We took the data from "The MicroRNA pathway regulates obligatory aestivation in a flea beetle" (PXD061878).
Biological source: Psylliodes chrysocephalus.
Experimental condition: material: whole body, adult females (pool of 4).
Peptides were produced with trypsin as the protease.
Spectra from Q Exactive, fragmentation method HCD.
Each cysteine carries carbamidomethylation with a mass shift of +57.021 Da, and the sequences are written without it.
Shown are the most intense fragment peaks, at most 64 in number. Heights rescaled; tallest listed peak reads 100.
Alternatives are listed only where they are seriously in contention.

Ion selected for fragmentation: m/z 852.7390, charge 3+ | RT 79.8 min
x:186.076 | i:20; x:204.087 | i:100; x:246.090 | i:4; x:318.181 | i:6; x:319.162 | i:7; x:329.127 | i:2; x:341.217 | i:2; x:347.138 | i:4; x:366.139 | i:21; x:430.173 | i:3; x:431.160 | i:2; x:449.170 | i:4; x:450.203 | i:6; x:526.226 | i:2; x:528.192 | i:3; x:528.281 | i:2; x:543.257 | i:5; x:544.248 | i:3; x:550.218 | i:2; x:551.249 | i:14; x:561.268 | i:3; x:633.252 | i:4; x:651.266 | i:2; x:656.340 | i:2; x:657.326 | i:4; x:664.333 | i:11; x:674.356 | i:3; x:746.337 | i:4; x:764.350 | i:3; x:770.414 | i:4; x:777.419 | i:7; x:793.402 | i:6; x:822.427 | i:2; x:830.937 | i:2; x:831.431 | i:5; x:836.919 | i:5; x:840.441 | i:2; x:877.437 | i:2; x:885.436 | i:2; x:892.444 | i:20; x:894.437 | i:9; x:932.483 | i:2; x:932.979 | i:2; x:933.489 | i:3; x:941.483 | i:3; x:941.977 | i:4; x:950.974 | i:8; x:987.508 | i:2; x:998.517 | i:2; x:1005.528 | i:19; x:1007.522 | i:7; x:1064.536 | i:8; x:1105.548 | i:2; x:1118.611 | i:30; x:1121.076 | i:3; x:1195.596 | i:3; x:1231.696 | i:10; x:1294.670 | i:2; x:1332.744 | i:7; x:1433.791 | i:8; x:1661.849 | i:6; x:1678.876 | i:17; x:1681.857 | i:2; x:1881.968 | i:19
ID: MNTTILLDIITMGDK plus an N-glycan near 876 Da; its composition is open, taking the precursor as the M+1 isotope peak
ID confidence: 90%
Precursor neutral mass: 2555.195 Da
Annotated peaks:
m/z 186.076: HexNAc-H2O oxonium
m/z 204.087: HexNAc oxonium
m/z 246.090: b2
m/z 319.162: y3
m/z 329.127: b3-H2O
m/z 347.138: b3
m/z 366.139: HexHexNAc oxonium
m/z 430.173: b4-H2O
m/z 431.160: b4-NH3
m/z 450.203: y4
m/z 528.192: Hex2HexNAc oxonium
m/z 543.257: b5-H2O
m/z 544.248: b5-NH3
m/z 551.249: y5
m/z 561.268: b5
m/z 656.340: b6-H2O
m/z 657.326: b6-NH3
m/z 664.333: y6
m/z 674.356: b6
m/z 770.414: b7-NH3
m/z 777.419: y7
m/z 885.436: b8-NH3
m/z 892.444: y8
m/z 941.483: Y1^2
m/z 941.977: Y1^2 iso1
m/z 998.517: b9-NH3
m/z 1005.528: y9
m/z 1118.611: y10
m/z 1231.696: y11
m/z 1332.744: y12
m/z 1433.791: y13
m/z 1678.876: Y0
m/z 1881.968: Y1